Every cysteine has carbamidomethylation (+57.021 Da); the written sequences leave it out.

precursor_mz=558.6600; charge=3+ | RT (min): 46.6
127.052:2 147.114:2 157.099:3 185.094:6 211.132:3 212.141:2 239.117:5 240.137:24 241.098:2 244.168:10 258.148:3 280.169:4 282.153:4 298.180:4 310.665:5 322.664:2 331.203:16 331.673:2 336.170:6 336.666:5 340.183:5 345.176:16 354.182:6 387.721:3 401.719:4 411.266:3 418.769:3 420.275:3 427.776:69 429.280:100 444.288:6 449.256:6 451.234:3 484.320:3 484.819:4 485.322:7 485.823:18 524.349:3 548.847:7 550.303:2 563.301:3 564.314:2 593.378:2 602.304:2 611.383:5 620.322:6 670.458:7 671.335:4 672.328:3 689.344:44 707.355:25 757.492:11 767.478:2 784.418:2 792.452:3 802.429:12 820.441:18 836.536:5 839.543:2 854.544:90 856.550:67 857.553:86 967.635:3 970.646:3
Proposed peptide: HTPINGSLPSLLLSPK (99%)
Modifications: none | Theoretical neutral mass: 1672.9512 Da | Error: +4.2 ppm | Source protein: Rho guanine nucleotide exchange factor 25 (ARHGEF25, Q86VW2) | Protein positions: 516-531 | Species: Homo sapiens | Neutral mass: 1672.958 Da | Order not shown by the fragments: H1-T2
Marked peaks:
y1 147.114
y3-H2O^2+ 157.099
int. PS 185.094
b2 239.117
int. GSL-H2O 240.137
y2 244.168
int. GSL 258.148
int. SLP-H2O 280.169
b5^2+ 282.153
int. SLP 298.180
b6^2+ 310.665
y3 331.203
b3 336.170
b7-H2O^2+ 345.176
b7^2+ 354.182
b8-H2O^2+ 401.719
int. LPSL 411.266
y8-H2O^2+ 418.769
y8^2+ 427.776
y4 444.288
b4 449.256
y9^2+ 484.320
int. PSLLL 524.349
b11-H2O^2+ 550.303
b5 563.301
int. PSLLLS 611.383
b6 620.322
y6 670.458
b7-H2O 689.344
b7 707.355
y7 757.492
b8-H2O 802.429
b8 820.441
y8-H2O 836.536
y8 854.544
y9 967.635

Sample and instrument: The analysed material came from Homo sapiens. The data were collected using HCD fragmentation.